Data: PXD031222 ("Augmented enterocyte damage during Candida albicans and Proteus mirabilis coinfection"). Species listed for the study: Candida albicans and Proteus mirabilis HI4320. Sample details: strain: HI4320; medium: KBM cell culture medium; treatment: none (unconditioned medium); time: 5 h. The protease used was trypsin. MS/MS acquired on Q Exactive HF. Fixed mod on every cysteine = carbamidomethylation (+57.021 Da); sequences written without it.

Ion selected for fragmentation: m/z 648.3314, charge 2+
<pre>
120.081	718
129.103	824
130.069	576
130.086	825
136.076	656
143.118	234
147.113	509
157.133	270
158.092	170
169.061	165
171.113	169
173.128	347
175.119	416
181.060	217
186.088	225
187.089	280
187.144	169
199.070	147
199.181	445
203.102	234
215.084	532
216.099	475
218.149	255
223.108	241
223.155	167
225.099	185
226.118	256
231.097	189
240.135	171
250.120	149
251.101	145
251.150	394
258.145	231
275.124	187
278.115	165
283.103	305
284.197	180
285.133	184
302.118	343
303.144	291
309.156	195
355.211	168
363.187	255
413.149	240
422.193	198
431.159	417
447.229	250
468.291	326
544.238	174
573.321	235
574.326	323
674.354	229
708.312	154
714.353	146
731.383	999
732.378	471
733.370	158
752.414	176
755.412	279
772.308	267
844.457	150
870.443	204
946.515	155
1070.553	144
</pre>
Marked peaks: 147.113: y1, 218.149: y2, 468.291: y4, 752.414: y6, 215.084: b2, 302.118: b3, 431.159: b4, 544.238: b5, 129.103: y1-H2O, 130.086: y1-NH3, 413.149: b4-H2O, 130.069: a1, 187.089: a2, 422.193: internal-FHH, 120.081: F immonium
Sequence: (+26)-MGSEIFHHLAK
Match confidence: strong, 85%
Other contenders: none
Backbone bonds with an ion: 7 of 10
Source protein: Enolase (eno, B4EUF7)
Stretches of unproven order: M1-G2, F6-H7, H8-L9